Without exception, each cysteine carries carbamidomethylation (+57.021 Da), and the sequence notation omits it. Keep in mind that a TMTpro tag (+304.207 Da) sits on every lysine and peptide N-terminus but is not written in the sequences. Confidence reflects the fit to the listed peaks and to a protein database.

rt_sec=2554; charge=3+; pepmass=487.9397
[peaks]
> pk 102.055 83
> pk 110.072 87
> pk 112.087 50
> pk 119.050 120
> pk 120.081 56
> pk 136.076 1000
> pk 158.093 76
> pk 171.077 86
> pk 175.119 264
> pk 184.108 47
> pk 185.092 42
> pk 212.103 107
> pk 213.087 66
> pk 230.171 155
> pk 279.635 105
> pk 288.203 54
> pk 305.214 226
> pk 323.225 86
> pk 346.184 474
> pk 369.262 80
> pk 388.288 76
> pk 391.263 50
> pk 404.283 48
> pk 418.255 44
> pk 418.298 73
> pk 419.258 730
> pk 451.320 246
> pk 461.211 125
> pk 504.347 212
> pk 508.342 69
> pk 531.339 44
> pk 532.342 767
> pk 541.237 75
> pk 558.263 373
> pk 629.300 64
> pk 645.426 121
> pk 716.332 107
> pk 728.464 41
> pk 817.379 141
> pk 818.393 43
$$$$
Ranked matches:
- NILTSAPDGNR 0.99
Elemental formula: C55[13C]7H105N17[15N]2O21
Precursor mass error: +4.4 ppm
Bonds covered: 9 of 10
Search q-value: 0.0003
Assigned peaks: b2 at 532.342; b1 at 419.258; y3 at 346.184; y5 at 558.263; y1 at 175.119; whole tag at 305.214; a2 at 504.347; y8 at 817.379; y4 at 461.211; b3 at 645.426; y7 at 716.332; y5^2+ at 279.635; y1-NH3 at 158.093; y5-NH3 at 541.237; PD internal at 213.087; y6 at 629.300; immonium R-NH3 at 112.087; a1 at 391.263; PD-CO internal at 185.092; b4-H2O at 728.464

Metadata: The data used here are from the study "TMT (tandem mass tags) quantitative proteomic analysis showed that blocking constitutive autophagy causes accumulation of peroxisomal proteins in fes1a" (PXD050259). Derived from Arabidopsis thaliana. Sample conditions: material: seedlings; medium: MS solid medium. Proteins were digested with trypsin. Recorded with HCD fragmentation (instrument: Q Exactive HF).